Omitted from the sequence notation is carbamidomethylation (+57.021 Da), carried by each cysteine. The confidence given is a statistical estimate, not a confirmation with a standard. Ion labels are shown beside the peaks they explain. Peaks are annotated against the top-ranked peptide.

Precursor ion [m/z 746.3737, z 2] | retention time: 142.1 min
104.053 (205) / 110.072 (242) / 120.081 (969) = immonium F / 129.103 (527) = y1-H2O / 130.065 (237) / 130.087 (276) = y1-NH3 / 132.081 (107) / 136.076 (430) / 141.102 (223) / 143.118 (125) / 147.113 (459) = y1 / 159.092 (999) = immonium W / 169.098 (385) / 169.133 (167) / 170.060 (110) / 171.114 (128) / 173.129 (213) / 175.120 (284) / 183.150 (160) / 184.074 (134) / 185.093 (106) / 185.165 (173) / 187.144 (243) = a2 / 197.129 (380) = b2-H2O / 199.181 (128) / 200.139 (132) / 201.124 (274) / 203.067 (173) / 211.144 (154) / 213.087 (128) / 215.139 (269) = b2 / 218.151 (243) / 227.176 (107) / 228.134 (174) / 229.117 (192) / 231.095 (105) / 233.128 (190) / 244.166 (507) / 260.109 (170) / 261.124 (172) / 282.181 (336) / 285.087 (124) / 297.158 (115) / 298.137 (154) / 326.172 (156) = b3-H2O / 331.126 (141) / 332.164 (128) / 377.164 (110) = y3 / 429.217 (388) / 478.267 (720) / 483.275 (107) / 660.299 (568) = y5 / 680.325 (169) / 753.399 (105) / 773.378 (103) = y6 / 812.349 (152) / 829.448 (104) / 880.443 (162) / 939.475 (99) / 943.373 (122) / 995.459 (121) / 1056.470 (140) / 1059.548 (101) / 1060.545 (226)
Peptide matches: {"ITEFLDIPWDDK": 0.90}
Mass error: +2.4 ppm; Matched intensity: 34%; Backbone bonds with an ion: 5 of 11; Protein: Protein-tyrosine sulfotransferase A (tpst-1, O77081)

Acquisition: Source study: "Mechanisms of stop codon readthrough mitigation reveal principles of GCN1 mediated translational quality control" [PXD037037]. Species listed for the study: Caenorhabditis elegans and Homo sapiens. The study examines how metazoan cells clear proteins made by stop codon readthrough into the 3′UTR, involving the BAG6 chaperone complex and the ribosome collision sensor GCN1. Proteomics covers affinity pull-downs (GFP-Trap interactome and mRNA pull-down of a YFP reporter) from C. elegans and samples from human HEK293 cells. The sample was digested using trypsin. Instrument: Q Exactive HF; fragmentation: HCD.